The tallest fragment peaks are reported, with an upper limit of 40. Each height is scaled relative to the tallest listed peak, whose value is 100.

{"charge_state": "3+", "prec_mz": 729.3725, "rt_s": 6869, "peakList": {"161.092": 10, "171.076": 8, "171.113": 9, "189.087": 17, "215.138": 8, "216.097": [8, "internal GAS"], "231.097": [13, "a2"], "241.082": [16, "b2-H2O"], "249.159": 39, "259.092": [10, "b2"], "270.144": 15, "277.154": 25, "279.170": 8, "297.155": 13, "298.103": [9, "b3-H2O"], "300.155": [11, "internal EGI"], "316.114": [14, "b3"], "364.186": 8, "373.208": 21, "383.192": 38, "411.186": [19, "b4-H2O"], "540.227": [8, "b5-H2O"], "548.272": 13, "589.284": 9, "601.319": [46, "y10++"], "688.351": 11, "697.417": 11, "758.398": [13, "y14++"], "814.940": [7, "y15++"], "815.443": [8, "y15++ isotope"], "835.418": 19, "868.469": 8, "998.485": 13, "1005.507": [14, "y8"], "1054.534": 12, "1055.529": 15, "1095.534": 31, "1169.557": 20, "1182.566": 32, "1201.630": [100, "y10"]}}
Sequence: EEGIEIGASVPVEEELKTEK
Confidence: strong
Elemental formula: C94H156N22O37 | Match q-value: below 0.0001 | Measured neutral mass: 2185.096 Da | Stretches of unproven order: I4-E5, G7-V10, P11-V12, E13-K20

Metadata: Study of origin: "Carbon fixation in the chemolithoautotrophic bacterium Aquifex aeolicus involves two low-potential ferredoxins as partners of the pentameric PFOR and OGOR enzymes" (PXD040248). Sample source (organism): Aquifex aeolicus. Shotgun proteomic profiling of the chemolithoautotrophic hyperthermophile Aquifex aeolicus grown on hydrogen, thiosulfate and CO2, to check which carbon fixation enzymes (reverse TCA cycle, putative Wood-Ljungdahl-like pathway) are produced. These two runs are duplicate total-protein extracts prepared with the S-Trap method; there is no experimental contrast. Recorded for this sample: strain: VF5; material: cells; medium: SME mineral medium with thiosulfate under H2/CO2; time: late exponential phase; extract: total protein extract (5% SDS), S-Trap digestion. Protease for the digest: trypsin. Peptides were fragmented with HCD and the spectra were recorded on Q Exactive.